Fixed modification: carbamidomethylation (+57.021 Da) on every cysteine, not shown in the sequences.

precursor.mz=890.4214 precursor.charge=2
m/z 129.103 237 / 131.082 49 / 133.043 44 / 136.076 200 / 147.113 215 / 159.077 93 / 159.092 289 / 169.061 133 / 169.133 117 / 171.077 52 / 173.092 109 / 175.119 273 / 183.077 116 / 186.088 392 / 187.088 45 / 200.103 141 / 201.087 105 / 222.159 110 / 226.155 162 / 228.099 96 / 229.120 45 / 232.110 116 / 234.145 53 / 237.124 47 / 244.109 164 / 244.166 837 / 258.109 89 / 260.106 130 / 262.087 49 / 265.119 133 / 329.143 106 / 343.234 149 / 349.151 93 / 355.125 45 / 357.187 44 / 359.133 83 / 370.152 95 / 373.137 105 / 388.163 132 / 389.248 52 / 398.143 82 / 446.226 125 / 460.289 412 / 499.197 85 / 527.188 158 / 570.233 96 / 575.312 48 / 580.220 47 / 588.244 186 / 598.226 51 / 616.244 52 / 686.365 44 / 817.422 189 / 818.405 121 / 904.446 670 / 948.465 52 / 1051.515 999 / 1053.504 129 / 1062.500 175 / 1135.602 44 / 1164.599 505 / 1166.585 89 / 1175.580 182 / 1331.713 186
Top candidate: AQ(deam)GDGWIFSGGQDATIR
Assignment confidence: good
Other candidates: none found
Mods: deamidation on Q2 | Elemental formula: C77H114N22O27 | Calculated mass: 1778.8224 Da | Share of listed intensity explained: 49% | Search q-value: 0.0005 | Source protein: PRO11 (pro11, A0A8S8ZGG8) | Position in protein: 509-525 | Neutral mass: 1778.828 Da
Ions assigned: 159.092: W immonium | 173.092: a_2 | 175.119: y_1 | 183.077: b_2-H2O | 186.088: int GQ | 201.087: b_2 | 244.109: int GW | 258.109: b_3 | 349.151: int FSGG | 355.125: b_4-H2O | 359.133: int DGW | 373.137: b_4 | 389.248: y_3 | 460.289: y_4 | 575.312: y_5 | 588.244: a_6 | 598.226: b_6-H2O | 616.244: b_6 | 817.422: y_8 | 904.446: y_9 | 1051.515: y_10 | 1164.599: y_11

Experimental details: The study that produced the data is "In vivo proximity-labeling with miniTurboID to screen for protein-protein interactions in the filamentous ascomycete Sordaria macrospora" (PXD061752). Sample organism: Sordaria macrospora. Recorded for this sample: material: mycelium, biotin affinity-enriched proteins; medium: Biomalt maize medium. Enzyme: trypsin. Instrument: Q Exactive HF. The peak lists were processed by MaxQuant, which moves fragments of known charge to their 1+ m/z.